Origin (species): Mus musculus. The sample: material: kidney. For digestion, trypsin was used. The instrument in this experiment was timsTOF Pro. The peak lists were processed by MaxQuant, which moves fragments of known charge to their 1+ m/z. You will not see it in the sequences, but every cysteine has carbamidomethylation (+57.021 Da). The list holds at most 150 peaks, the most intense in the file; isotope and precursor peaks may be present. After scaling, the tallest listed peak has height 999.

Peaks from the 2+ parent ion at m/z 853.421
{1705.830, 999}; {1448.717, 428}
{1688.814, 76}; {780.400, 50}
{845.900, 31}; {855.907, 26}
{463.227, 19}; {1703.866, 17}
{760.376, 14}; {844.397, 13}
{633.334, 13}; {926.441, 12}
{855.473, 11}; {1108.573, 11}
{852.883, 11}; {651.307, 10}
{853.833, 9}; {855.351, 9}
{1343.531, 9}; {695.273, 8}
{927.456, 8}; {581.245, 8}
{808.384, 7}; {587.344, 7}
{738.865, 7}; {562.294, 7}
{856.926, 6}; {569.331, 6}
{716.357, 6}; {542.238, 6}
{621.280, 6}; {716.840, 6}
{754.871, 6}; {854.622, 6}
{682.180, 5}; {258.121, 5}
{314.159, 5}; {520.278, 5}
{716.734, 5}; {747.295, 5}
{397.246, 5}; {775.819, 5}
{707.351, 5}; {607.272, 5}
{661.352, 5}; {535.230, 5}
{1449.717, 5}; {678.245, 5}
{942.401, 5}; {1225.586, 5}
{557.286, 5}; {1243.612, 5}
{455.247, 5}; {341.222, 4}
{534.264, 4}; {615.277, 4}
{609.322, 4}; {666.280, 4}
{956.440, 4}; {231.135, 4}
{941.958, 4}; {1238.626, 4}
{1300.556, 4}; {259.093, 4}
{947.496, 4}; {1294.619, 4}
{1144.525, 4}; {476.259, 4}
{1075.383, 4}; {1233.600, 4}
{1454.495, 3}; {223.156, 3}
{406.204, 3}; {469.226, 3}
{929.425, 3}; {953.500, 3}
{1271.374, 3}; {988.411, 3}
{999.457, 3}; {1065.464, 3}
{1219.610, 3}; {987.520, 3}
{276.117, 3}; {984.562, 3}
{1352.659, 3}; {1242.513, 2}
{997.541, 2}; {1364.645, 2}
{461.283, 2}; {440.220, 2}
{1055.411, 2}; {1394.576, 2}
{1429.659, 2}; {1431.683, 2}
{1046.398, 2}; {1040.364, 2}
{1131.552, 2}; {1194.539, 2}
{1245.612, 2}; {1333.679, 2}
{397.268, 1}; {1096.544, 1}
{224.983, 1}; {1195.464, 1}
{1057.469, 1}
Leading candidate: WAPNENK[hydroxyisobutyryl]FAVGSGSR
Confidence: 40%
Other possibilities: another sequence or form [60%]
Fragment assignments: 406.204 = y4, 463.227 = y5, 562.294 = y6, 633.334 = y7, 780.400 = y8, 1108.573 = y10, 1448.717 = y13, 760.376 = y14 2+, 258.121 = b2, 469.226 = b4, 926.441 = b7, 1144.525 = b9, 1243.612 = b10, 1219.610 = y11-H2O, 1431.683 = y13-NH3, 716.357 = y13-NH3 2+, 581.245 = b5-NH3, 695.273 = b6-NH3, 1225.586 = b10-H2O, 1705.830 = precursor, 1449.717 = y13 isotope